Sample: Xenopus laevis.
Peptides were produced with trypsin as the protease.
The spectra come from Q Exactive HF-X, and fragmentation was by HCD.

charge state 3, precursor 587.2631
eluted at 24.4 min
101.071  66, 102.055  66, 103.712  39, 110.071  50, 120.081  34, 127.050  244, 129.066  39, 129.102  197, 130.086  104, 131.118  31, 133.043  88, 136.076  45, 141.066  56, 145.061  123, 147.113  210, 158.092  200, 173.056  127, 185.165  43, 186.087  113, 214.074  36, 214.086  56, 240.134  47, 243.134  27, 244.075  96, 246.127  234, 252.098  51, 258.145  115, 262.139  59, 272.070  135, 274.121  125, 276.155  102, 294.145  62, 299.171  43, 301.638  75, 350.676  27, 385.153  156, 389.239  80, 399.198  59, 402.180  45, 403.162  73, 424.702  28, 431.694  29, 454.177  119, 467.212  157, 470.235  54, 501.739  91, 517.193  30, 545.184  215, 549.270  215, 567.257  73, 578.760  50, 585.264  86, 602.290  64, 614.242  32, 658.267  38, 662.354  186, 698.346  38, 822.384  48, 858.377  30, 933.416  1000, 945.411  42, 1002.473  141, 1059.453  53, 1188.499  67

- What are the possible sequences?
  NALC(+57.02)IENSC(+57.02)IDAHDK, probability 0.99

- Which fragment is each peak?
  147.11 = y1; 262.14 = y2; 399.20 = y3; 470.24 = y4; 585.26 = y5; 698.35 = y6; 858.38 = y7; 945.41 = y8; 1059.45 = y9; 1188.50 = y10; 186.09 = b2; 299.17 = b3; 129.10 = y1-H2O; 130.09 = y1-NH3; 567.26 = y5-H2O; 158.09 = a2; 102.06 = imm(E); 110.07 = imm(H); 133.04 = imm(C(cam))

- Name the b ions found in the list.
  b2 and b3.

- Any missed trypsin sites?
  It has none.

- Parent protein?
  Transforming growth factor-beta-induced protein ig-h3 (LOC108712407, A0A8J1MTK3), residues 465 to 479; number of other genes with the same peptide: 2.